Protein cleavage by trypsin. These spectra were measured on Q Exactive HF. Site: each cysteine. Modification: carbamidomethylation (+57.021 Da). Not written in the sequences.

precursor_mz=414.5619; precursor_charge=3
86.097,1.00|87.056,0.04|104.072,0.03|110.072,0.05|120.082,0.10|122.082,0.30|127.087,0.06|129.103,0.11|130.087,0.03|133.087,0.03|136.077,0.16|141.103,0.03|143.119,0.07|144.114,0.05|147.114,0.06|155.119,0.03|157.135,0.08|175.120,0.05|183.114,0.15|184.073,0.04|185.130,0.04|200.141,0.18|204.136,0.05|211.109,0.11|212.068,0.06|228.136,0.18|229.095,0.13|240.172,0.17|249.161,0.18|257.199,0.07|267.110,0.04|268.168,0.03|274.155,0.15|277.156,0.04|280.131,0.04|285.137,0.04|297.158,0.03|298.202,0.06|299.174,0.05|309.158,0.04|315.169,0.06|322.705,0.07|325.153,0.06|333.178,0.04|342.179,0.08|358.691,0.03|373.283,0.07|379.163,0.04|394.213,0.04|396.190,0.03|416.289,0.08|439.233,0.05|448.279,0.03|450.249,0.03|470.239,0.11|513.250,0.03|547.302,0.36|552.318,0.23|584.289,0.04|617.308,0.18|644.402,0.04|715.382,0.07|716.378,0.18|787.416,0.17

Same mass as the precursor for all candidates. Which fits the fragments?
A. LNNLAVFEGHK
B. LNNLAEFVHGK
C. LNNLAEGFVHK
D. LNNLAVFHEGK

Result: D, LNNLAVFHEGK.

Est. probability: 99%
Annotation: 147.114 y1, 204.136 y2, 333.178 y3, 470.239 y4, 617.308 y5, 309.158 y5²⁺, 716.378 y6, 358.691 y6²⁺, 787.416 y7, 394.213 y7²⁺, 228.136 b2, 342.179 b3, 129.103 y1-H2O, 130.087 y1-NH3, 315.169 y3-H2O, 211.109 b2-NH3, 325.153 b3-NH3, 200.141 a2, 157.135 internal-LA-CO, 185.130 internal-LA, 229.095 internal-NN, 267.110 internal-HE, 285.137 internal-FH, 299.174 internal-NLA, 513.250 internal-VFHE, 86.097 immonium L/I, 87.056 immonium N, 110.072 immonium H, 120.082 immonium F